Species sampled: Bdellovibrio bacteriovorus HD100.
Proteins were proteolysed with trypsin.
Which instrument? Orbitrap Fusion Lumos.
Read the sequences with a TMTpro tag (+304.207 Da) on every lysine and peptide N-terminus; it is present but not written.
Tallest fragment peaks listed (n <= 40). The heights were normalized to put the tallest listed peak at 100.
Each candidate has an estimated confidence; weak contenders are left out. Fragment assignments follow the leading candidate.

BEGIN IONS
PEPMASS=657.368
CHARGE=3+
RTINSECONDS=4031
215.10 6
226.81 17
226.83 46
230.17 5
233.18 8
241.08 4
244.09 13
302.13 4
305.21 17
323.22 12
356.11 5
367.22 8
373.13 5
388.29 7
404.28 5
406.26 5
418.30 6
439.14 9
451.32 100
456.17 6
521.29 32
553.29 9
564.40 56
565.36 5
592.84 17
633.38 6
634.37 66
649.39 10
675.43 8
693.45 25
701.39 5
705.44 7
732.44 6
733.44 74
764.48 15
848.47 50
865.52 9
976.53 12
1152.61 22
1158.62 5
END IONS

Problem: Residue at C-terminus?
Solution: Lysine, i.e. K.

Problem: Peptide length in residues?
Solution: 12 residues in total.

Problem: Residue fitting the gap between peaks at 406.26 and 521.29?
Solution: The step is 115.03; aspartate (D) has residue mass 115.03 and matches it.

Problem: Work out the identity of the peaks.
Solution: 451.32 = y1, 564.40 = y2, 693.45 = y3, 764.48 = y4, 865.52 = y5, 406.26 = b1, 521.29 = b2, 634.37 = b3, 733.44 = b4, 848.47 = b5, 976.53 = b6, 675.43 = y3-H2O, 705.44 = a4, 215.10 = internal-VD, 244.09 = internal-DQ, 302.13 = internal-ETA, 373.13 = internal-DQE, 305.21 = cleaved tag

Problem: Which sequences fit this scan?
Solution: TDLVDQETAELK
Estimated probability: 0.99

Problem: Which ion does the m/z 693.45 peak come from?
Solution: Peak at m/z 693.45, assigned y3: the last 3 residues (ELK), charge 1+.

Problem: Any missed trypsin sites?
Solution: Missed cleavages: none.

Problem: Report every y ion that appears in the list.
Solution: y1, y2, y3, y4 and y5.